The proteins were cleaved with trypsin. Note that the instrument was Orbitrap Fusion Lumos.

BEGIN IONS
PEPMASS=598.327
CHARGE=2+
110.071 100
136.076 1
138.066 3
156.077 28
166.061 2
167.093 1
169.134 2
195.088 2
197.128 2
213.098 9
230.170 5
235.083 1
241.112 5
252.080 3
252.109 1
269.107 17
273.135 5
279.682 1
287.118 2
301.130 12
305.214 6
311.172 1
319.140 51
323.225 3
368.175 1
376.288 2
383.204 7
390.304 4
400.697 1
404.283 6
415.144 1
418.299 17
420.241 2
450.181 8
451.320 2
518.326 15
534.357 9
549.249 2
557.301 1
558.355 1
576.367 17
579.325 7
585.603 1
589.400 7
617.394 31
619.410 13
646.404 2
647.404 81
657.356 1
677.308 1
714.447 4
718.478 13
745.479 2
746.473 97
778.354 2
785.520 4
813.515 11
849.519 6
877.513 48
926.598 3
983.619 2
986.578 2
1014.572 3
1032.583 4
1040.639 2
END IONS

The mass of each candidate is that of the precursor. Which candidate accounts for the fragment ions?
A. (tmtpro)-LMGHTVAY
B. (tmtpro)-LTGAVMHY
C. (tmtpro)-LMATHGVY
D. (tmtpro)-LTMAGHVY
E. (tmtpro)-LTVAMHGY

B = (tmtpro)-LTGAVMHY. b and y ions matched in the spectrum: 3 for A, 11 for B, 3 for C, 4 for D and 4 for E.

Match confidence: 99%
Labelled peaks:
110.071	H immonium
136.076	Y immonium
241.112	int(MH-CO)
269.107	int(MH)
301.130	y2-H2O
305.214	whole tag
319.140	y2
368.175	int(VMH)
390.304	a1
418.299	b1
450.181	y3
549.249	y4
558.355	b3-H2O
576.367	b3
619.410	a4
647.404	b4
677.308	y6
718.478	a5
746.473	b5
778.354	y7
849.519	a6
877.513	b6
986.578	a7
1014.572	b7